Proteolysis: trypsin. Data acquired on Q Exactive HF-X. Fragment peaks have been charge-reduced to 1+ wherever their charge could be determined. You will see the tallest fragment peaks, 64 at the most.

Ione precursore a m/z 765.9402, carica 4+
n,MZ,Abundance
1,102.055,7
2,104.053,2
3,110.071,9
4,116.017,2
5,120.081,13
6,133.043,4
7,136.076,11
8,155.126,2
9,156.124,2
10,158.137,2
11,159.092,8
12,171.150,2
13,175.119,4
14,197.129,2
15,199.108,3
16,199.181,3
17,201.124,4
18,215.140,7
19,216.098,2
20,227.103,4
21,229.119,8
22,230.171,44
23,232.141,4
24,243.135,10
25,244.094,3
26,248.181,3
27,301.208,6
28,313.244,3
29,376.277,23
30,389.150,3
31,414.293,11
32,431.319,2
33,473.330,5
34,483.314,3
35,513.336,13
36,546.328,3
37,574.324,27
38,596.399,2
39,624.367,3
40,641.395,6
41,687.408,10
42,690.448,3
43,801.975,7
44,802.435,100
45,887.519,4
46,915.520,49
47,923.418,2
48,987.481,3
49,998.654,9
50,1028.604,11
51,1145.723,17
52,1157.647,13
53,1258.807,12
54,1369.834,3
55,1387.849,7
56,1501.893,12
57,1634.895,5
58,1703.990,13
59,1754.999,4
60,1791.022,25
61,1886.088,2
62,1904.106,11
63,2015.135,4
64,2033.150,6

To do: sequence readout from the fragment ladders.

The neutral mass is 3059.732 Da for the 4+ precursor at m/z 765.9402.

y series read C-terminus first; origin at water plus a proton (19.018):
y1 376.277: +357.259 = K(+229.16)
y2 513.336: +137.059 = H
y3 641.395: +128.059 = Q
y4 998.654: +357.259 = K(+229.16)
y5 1145.723: +147.069 = F
y6 1258.807: +113.084 = L/I
y7 1387.849: +129.042 = E
y8 1501.893: +114.044 = N
y10 1703.990: +202.097 = a gap consistent with A + M, or T + T
y11 1791.022: +87.032 = S
y12 1904.106: +113.084 = L/I
y13 2033.150: +129.044 = E
What remains between the final y ion and the whole peptide (MH+)? 1027.59 = an unresolved gap

Reading the b ions from the N-terminus, with a proton (1.007) as the start:
b1 301.208: +300.201 = A with the terminal +229.16
b2 414.293: +113.085 = L/I
b3 574.324: +160.031 = C(+57.02)
b4 687.408: +113.084 = L/I
b5 802.435: +115.027 = D
b6 915.520: +113.085 = L/I
b7 1028.604: +113.084 = L/I
b8 1157.647: +129.043 = E

From these steps alone: [TMT6plex]-ALC[Carbamidomethyl]LDLLELS<202.097>NELFK[TMT6plex]QHK[TMT6plex]. Leu and Ile weigh the same, so both are written L.

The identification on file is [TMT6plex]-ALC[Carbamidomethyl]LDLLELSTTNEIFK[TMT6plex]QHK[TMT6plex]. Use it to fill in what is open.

TT weighs 202.095, for the gap of 202.097.
The whole peptide comes to 3059.730 Da, against 3059.732 measured.

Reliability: secure
Labelled peaks:
m/z 102.055: E immonium
m/z 110.071: H immonium
m/z 120.081: F immonium
m/z 133.043: C(cam) immonium
m/z 201.124: internal LS
m/z 215.140: internal LE-CO
m/z 216.098: internal TN
m/z 229.119: internal LD
m/z 230.171: whole tag
m/z 243.135: internal LE
m/z 244.094: internal NE
m/z 301.208: b1
m/z 376.277: y1
m/z 389.150: internal C[Carbamidomethyl]LD
m/z 414.293: b2
m/z 513.336: y2
m/z 546.328: a3
m/z 574.324: b3
m/z 624.367: y3-NH3
m/z 641.395: y3
m/z 687.408: b4
m/z 801.975: y9²⁺
m/z 802.435: b5
m/z 887.519: a6
m/z 915.520: b6
m/z 998.654: y4
m/z 1028.604: b7
m/z 1145.723: y5
m/z 1157.647: b8
m/z 1258.807: y6
m/z 1369.834: y7-H2O
m/z 1387.849: y7
m/z 1501.893: y8
m/z 1703.990: y10
m/z 1791.022: y11
m/z 1886.088: y12-H2O
m/z 1904.106: y12
m/z 2015.135: y13-H2O
m/z 2033.150: y13